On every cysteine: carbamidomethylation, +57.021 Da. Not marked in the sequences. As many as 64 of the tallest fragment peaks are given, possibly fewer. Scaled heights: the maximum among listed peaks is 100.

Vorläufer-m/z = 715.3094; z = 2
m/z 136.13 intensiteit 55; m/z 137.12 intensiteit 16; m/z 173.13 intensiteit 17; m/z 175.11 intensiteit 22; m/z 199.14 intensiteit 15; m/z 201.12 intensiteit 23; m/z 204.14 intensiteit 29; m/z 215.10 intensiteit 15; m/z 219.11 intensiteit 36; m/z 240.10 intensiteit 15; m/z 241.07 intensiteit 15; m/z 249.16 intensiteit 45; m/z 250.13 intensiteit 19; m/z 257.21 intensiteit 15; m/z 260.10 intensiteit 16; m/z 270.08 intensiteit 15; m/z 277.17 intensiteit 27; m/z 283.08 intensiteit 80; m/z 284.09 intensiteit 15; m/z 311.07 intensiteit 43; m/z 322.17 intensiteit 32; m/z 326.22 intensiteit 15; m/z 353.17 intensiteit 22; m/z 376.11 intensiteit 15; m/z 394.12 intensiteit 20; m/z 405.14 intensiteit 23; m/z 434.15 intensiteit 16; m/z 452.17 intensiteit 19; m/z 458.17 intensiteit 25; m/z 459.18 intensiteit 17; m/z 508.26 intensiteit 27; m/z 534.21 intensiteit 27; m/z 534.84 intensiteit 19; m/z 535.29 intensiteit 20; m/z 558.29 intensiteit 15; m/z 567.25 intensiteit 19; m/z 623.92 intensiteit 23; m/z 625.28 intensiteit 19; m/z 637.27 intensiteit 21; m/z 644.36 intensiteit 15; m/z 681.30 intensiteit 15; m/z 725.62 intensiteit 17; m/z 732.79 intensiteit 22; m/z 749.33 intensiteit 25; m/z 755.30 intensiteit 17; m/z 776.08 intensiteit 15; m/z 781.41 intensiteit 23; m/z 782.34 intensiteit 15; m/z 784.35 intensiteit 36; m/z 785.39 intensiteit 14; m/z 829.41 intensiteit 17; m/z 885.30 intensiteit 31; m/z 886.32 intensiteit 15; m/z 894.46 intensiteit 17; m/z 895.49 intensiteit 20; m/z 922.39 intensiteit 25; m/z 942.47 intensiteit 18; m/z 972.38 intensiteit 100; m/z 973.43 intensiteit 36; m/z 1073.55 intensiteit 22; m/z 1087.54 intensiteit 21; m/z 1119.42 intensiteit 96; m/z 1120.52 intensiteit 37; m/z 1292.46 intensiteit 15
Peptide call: M(+15.99)YFSTFEGEFR, near certain
Elemental formula: C66H88N14O20S
Theoretical neutral mass: 1428.6020 Da
Mass error: +1.6 ppm
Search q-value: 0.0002
Source protein: Proton-translocating NADH-quinone oxidoreductase, chain L (Tery_0660, Q118H5)
Organism: Trichodesmium erythraeum
Order not shown by the fragments: M1-Y2, G8-E9
Marked peaks:
y8: 972.38
y9: 1119.42
a2: 283.08
imm. Y: 136.13
b2: 311.07
y9 isotope: 1120.52
y8 isotope: 973.43
y6: 784.35
y2: 322.17
y7: 885.30
y4: 508.26
b7: 922.39
b3: 458.17
y1: 175.11
y5: 637.27
y3-NH3 or y7-H2O++: 434.15
y7 isotope: 886.32
y6 isotope: 785.39

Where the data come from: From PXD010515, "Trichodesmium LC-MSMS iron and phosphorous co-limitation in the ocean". The sample was obtained from Trichodesmium erythraeum IMS101. Recorded for this sample: strain: IMS101. Peptides were produced with trypsin as the protease. The instrument in this experiment was Orbitrap Fusion. Fragment tolerance: 0.5 m/z.